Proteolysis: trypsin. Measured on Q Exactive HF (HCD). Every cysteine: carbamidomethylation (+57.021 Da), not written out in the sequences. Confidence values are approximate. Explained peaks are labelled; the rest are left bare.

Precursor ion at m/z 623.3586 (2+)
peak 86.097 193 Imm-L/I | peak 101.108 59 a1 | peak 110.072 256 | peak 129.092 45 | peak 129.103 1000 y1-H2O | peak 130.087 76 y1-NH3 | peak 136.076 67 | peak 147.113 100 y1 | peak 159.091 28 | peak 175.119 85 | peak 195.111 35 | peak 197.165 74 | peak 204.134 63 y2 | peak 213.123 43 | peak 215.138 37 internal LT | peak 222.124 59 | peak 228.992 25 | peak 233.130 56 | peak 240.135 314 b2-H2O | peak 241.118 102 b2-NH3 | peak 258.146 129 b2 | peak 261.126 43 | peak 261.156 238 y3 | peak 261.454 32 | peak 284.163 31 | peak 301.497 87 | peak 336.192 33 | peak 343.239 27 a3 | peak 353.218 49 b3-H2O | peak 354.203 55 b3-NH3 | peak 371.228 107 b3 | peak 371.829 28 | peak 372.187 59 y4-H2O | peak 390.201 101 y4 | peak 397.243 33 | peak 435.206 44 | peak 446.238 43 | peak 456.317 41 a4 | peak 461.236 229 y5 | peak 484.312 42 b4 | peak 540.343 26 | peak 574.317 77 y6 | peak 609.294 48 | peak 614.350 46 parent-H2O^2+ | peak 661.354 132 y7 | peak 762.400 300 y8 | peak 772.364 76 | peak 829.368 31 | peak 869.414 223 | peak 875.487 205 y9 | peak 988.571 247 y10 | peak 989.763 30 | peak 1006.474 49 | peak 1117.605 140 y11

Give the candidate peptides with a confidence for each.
{"KELLTSIAEGGK": "99%"}

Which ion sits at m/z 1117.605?
m/z 1117.605 = y11; the last 11 residues (ELLTSIAEGGK), charge 1+.

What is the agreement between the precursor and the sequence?
Using the theoretical m/z of 623.3561, one obtains an error of +4.0 ppm.

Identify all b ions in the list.
b2, b3 and b4.

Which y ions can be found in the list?
y1, y2, y3, y4, y5, y6, y7, y8, y9, y10 and y11.